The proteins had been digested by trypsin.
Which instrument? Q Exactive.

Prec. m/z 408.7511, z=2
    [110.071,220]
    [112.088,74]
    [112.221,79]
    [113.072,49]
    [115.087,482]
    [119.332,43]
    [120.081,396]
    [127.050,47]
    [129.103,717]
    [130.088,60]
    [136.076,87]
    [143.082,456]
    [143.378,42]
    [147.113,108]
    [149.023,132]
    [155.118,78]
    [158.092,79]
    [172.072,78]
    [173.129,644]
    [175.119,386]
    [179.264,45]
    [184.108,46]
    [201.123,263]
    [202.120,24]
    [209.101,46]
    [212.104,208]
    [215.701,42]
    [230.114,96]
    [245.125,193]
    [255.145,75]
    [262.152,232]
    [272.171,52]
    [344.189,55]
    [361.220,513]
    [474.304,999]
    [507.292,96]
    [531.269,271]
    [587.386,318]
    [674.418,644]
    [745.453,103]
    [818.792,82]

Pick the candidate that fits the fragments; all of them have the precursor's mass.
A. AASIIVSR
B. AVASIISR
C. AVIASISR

AASIIVSR, option A. For the b and y ions, the match counts are 9 for A, 3 for B and 3 for C.

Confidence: near certain
Fragment assignments:
  474.304 y4
  674.418 y6
  173.129 int SI-CO
  361.220 y3
  115.087 a2
  143.082 b2
  175.119 y1
  587.386 y5
  201.123 int SI
  262.152 y2
  212.104 b3-H2O
  245.125 y2-NH3
  745.453 y7
  230.114 b3
  158.092 y1-NH3
  112.088 immonium R-NH3
  344.189 y3-NH3
  202.120 a3